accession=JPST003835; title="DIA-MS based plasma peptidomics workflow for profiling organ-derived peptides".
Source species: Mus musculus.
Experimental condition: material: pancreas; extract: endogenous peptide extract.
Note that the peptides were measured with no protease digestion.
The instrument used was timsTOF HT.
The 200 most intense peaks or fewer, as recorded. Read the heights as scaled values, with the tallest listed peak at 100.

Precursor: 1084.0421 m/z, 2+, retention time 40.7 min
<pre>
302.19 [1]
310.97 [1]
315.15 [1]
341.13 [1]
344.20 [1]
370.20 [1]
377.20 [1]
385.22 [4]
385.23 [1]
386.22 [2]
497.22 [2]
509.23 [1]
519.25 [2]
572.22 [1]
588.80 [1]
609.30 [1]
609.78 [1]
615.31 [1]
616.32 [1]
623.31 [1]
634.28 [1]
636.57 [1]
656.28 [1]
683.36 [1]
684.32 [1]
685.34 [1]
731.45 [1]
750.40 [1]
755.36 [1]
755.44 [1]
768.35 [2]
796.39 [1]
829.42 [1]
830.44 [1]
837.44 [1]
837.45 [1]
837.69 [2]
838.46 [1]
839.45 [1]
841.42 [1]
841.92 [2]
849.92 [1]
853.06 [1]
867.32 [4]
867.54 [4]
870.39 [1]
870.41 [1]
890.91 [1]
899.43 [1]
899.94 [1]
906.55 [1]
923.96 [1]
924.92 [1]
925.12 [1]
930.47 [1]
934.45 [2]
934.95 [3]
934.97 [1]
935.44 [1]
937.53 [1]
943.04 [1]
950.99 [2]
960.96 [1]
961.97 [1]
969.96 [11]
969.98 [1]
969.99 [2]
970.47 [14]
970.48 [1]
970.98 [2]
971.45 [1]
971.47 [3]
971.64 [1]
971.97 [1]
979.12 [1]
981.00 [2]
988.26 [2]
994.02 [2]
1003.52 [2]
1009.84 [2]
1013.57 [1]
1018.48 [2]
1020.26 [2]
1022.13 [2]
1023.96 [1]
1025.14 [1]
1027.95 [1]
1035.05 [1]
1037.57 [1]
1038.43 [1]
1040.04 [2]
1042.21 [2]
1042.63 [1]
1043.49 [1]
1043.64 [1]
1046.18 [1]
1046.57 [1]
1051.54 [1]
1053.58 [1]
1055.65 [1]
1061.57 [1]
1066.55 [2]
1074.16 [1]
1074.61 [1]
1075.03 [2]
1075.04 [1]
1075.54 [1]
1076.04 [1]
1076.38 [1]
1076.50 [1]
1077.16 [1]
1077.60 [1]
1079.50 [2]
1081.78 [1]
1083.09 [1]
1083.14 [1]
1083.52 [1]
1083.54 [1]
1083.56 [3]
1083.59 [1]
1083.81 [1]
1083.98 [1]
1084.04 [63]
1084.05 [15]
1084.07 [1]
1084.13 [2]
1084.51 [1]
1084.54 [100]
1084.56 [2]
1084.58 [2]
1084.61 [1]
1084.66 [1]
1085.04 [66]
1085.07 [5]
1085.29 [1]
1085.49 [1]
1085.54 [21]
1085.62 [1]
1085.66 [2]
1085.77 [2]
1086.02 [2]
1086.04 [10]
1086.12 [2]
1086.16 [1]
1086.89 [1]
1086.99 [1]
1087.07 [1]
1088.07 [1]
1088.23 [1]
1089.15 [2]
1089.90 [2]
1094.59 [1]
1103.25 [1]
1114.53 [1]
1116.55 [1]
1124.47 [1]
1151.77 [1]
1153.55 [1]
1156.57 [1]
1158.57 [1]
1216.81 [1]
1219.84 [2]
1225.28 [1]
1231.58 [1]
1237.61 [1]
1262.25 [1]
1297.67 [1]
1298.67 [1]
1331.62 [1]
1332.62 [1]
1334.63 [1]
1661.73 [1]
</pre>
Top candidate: RLDPSDADFVDVIHTDAAPL (probable)
Modifications: none
Formula: C95H147N25O33
Mass error: +4.8 ppm
Explained intensity: 23%
Bonds covered: 11 of 19
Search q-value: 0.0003
Source protein: Inactive pancreatic lipase-related protein 1 (Pnliprp1, Q5BKQ4)
Protein positions: 208-227
Protein's organism: Mus musculus
Measured neutral mass: 2166.070 Da
Fragment matches: 385.22 = b3, 684.32 = b6, 755.36 = b7, 837.44 = y8, 841.42 = b15²⁺, 841.92 = b15²⁺+i, 870.39 = b8, 934.45 = b17²⁺, 934.95 = b17²⁺+i, 960.96 = b18-H2O²⁺, 969.96 = b18²⁺, 970.47 = b18²⁺+i, 970.98 = b18²⁺+2i, 1018.48 = b19²⁺, 1051.54 = y10, 1075.03 = prec-H2O²⁺, 1075.54 = prec-H2O²⁺+i, 1076.04 = prec-H2O²⁺+2i, 1084.04 = prec²⁺, 1116.55 = b10, 1231.58 = b11, 1297.67 = y12, 1298.67 = y12+i